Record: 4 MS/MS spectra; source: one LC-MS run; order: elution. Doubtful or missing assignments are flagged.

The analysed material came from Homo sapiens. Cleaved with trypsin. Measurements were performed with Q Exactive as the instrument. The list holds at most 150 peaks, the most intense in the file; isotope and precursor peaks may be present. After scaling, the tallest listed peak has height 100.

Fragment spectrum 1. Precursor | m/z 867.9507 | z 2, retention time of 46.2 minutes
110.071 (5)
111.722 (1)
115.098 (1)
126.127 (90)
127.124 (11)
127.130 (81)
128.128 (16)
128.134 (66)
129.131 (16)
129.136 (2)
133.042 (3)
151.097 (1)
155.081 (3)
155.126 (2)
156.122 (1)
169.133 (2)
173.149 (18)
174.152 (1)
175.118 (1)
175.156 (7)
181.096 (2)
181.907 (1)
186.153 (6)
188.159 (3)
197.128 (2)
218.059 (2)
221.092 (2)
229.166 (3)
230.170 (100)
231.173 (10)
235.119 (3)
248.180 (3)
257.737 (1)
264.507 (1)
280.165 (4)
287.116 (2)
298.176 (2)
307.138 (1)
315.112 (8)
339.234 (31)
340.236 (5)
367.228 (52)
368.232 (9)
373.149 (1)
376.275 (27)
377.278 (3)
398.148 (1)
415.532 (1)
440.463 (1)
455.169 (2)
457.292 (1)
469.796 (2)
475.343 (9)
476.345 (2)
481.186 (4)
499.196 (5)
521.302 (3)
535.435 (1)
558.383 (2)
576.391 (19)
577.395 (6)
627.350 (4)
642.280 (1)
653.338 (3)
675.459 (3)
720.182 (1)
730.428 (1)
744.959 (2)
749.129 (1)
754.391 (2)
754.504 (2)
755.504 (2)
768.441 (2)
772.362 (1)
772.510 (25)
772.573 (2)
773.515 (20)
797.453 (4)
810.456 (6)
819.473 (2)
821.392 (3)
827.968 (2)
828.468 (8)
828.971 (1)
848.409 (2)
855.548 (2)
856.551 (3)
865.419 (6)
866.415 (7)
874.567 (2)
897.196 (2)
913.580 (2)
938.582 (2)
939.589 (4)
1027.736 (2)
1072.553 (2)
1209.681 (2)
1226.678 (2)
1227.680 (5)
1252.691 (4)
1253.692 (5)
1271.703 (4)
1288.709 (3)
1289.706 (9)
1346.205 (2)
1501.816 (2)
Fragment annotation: 110.07: immonium H | 126.13: reporter ion | 127.12: reporter ion | 127.13: reporter ion | 128.13: reporter ion | 128.13: reporter ion | 129.13: reporter ion | 129.14: reporter ion | 133.04: immonium C(cam) | 230.17: tag ion | 231.17: tag ion 13C | 280.17: internal PVT-H2O | 298.18: internal PVT | 315.11: internal PGC[Carbamidomethyl] | 339.23: a1 | 340.24: a1 13C | 367.23: b1 | 368.23: b1 13C | 376.28: y1 | 377.28: y1 13C | 475.34: y2 | 476.35: y2 13C | 521.30: b3 | 558.38: y3-H2O | 576.39: y3 | 577.40: y3 13C | 675.46: y4 | 754.50: y5-H2O | 772.51: y5 | 773.52: y5 13C | 855.55: y6-H3PO4 | 865.42: b6-H3PO4
Proposed sequence: [TMT6plex]-HPGC[Carbamidomethyl]TT[Phospho]PVTVK[TMT6plex]
Estimated probability: 0.90
Not ruled out: [TMT6plex]-HPGC[Carbamidomethyl]T[Phospho]TPVTVK[TMT6plex] (confidence 0.10)
Same sequence; the site is what is uncertain.

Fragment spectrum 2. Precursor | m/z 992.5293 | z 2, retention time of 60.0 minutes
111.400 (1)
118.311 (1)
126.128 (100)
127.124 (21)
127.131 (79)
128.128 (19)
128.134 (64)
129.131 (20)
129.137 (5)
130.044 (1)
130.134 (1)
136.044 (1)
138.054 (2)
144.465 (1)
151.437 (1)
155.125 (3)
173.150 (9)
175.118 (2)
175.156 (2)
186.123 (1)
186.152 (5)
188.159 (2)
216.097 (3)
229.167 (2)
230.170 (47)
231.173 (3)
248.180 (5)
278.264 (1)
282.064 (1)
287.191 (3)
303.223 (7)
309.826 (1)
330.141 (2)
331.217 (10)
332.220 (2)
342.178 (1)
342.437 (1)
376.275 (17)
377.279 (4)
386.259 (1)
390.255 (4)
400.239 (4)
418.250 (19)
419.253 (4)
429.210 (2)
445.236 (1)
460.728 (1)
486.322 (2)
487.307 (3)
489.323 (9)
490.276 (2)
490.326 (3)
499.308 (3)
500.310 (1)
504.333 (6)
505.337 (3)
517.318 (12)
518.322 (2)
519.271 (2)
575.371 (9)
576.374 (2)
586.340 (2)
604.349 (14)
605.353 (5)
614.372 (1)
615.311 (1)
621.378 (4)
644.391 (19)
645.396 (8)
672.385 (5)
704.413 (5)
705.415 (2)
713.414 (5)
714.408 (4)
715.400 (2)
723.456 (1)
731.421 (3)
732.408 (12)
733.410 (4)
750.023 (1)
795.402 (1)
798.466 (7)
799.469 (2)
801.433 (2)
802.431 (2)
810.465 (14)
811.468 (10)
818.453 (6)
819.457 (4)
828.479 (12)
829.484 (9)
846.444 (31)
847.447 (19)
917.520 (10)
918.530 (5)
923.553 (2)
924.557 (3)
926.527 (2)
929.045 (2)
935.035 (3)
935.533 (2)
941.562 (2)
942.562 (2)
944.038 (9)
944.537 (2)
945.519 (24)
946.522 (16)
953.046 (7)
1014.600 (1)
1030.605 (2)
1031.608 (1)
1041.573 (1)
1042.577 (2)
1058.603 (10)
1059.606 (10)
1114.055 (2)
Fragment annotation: 126.13: reporter ion | 127.12: reporter ion | 127.13: reporter ion | 128.13: reporter ion | 128.13: reporter ion | 129.13: reporter ion | 129.14: reporter ion | 130.13: reporter ion | 216.10: internal SQ | 230.17: tag ion | 231.17: tag ion 13C | 303.22: a1 | 330.14: internal SQN | 331.22: b1 | 332.22: b1 13C | 342.18: internal QNV | 376.28: y1 | 377.28: y1 13C | 390.26: a2 | 400.24: b2-H2O | 418.25: b2 | 419.25: b2 13C | 429.21: internal VSQN | 486.32: y2-H2O | 487.31: y2-NH3 | 489.32: a3 | 490.33: a3 13C | 499.31: b3-H2O | 500.31: b3-H2O 13C | 504.33: y2 | 505.34: y2 13C | 517.32: b3 | 518.32: b3 13C | 575.37: y3 | 576.37: y3 13C | 586.34: b4-H2O | 604.35: b4 | 605.35: b4 13C | 644.39: y4-H3PO4 | 645.40: y4-H3PO4 13C | 704.41: a5 | 705.42: a5 13C | 731.42: y5-H3PO4 | 732.41: b5 | 733.41: b5 13C | 818.45: a6 | 819.46: a6 13C | 828.48: y6-H3PO4 | 829.48: y6-H3PO4 13C | 846.44: b6 | 847.45: b6 13C | 917.52: a7 | 918.53: a7 13C | 941.56: y7-H3PO4 | 942.56: y7-H3PO4 13C | 945.52: b7 | 946.52: b7 13C | 1030.61: a8 | 1031.61: a8 13C | 1041.57: b8-NH3 | 1058.60: b8 | 1059.61: b8 13C
Proposed sequence: [TMT6plex]-TSVSQNVIPSS[Phospho]AQK[TMT6plex]
Estimated probability: 0.75
Not ruled out: [TMT6plex]-TSVSQNVIPS[Phospho]SAQK[TMT6plex] (confidence 0.20)
Same sequence; the site is what is uncertain.

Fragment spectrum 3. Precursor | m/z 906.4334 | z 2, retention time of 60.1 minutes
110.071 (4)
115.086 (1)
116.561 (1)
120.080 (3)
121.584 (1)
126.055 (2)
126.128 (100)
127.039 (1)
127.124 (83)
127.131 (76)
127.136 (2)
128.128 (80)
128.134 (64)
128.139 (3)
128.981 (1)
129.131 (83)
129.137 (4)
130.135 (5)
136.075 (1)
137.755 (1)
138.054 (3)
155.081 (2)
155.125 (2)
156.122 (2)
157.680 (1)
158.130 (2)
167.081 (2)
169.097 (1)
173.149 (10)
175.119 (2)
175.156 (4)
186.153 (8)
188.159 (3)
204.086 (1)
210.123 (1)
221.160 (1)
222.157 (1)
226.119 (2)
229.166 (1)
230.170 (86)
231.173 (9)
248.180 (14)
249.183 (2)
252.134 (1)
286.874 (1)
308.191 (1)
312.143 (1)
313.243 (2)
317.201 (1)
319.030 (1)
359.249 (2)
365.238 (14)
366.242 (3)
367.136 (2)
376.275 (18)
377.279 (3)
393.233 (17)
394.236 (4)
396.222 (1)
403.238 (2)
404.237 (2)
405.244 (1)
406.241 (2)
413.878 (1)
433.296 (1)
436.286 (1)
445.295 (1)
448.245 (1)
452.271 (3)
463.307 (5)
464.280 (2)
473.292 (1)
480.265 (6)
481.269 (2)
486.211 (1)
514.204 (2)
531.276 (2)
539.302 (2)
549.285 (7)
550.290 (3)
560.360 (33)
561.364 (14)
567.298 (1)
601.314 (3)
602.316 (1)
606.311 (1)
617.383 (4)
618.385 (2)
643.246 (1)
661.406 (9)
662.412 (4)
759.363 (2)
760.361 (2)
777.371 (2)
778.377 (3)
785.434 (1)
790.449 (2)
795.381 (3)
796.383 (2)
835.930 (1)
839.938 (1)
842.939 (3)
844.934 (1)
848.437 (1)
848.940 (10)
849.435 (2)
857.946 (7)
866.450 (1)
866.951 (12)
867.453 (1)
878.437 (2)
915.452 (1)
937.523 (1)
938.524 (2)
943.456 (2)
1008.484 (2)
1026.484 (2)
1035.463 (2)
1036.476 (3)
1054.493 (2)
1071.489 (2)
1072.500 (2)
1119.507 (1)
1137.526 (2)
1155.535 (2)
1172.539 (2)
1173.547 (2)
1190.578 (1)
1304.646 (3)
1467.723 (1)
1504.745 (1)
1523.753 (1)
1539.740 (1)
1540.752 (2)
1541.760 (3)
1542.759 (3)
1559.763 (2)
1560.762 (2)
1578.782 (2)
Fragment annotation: 120.08: immonium F | 126.13: reporter ion | 127.12: reporter ion | 127.13: reporter ion | 127.14: reporter ion | 128.13: reporter ion | 128.13: reporter ion | 128.14: reporter ion | 129.13: reporter ion | 129.14: reporter ion | 130.14: reporter ion | 136.08: immonium Y | 230.17: tag ion | 231.17: tag ion 13C | 359.25: y1-NH3 | 365.24: a1 | 366.24: a1 13C | 376.28: y1 | 377.28: y1 13C | 393.23: b1 | 394.24: b1 13C | 445.30: y2-H2O | 452.27: a2 | 463.31: y2 | 480.27: b2 | 481.27: b2 13C | 549.29: b3-H3PO4 | 550.29: b3-H3PO4 13C | 560.36: y3 | 561.36: y3 13C | 606.31: b4-H3PO4 | 661.41: y4 | 662.41: y4 13C | 777.37: b6-H3PO4 | 790.45: y5 | 937.52: y6
Proposed sequence: [TMT6plex]-YSS[Phospho]GGNFETPSK[TMT6plex]
Estimated probability: 0.95

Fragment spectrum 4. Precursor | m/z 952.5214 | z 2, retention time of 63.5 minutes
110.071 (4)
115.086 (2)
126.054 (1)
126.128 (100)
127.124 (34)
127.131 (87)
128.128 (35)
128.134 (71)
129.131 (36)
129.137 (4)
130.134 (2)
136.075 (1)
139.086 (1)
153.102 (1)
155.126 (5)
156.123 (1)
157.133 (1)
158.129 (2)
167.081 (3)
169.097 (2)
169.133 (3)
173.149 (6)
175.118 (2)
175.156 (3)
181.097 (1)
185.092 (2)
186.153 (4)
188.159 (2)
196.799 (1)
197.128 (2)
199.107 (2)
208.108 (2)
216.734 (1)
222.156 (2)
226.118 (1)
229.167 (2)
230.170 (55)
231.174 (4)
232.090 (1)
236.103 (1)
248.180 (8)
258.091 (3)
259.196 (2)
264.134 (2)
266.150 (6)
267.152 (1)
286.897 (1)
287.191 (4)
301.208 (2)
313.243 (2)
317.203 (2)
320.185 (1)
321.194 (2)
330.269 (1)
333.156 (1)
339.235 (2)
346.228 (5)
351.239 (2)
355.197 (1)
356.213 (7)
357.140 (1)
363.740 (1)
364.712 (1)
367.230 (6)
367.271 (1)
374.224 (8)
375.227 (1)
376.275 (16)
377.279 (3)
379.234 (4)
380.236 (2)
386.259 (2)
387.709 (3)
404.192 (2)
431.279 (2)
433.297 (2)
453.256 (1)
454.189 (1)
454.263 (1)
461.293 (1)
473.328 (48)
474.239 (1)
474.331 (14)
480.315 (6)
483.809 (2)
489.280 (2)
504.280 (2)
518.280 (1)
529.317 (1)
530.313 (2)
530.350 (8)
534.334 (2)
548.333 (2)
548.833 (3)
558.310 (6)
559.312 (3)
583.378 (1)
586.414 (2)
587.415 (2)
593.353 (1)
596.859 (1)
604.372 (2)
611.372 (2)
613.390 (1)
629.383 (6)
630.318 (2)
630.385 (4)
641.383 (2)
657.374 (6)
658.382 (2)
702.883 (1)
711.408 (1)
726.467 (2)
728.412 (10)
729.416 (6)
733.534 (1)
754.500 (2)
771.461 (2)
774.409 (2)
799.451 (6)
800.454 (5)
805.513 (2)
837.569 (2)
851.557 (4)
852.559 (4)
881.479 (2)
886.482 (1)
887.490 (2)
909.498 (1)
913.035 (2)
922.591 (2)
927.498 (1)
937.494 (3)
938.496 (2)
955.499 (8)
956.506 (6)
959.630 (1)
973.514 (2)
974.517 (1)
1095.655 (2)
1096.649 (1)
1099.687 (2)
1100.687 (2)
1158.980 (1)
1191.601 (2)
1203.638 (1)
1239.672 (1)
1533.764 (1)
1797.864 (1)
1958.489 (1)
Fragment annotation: 126.13: reporter ion | 127.12: reporter ion | 127.13: reporter ion | 128.13: reporter ion | 128.13: reporter ion | 129.13: reporter ion | 129.14: reporter ion | 130.13: reporter ion | 230.17: tag ion | 231.17: tag ion 13C | 259.20: a1 | 266.15: internal PPA | 267.15: internal PPA 13C | 287.19: b1 | 346.23: a2 | 355.20: internal PSVA | 356.21: b2-H2O | 374.22: b2 | 375.23: b2 13C | 376.28: y1 | 377.28: y1 13C | 379.23: internal PPAI | 380.24: internal PPAI 13C | 473.33: y2 | 474.33: y2 13C | 530.31: a4 | 558.31: b4 | 559.31: b4 13C | 586.41: y3 | 629.38: a5 | 630.39: a5 13C | 657.37: b5 | 658.38: b5 13C | 728.41: b6 | 729.42: b6 13C | 754.50: y5 | 771.46: a7 | 799.45: b7 | 800.45: b7 13C | 851.56: y6 | 852.56: y6 13C | 886.48: b8 | 955.50: b9-H3PO4 | 956.51: b9-H3PO4 13C
Proposed sequence: [TMT6plex]-GSPSVAASS[Phospho]PPAIPK[TMT6plex]
Estimated probability: 0.98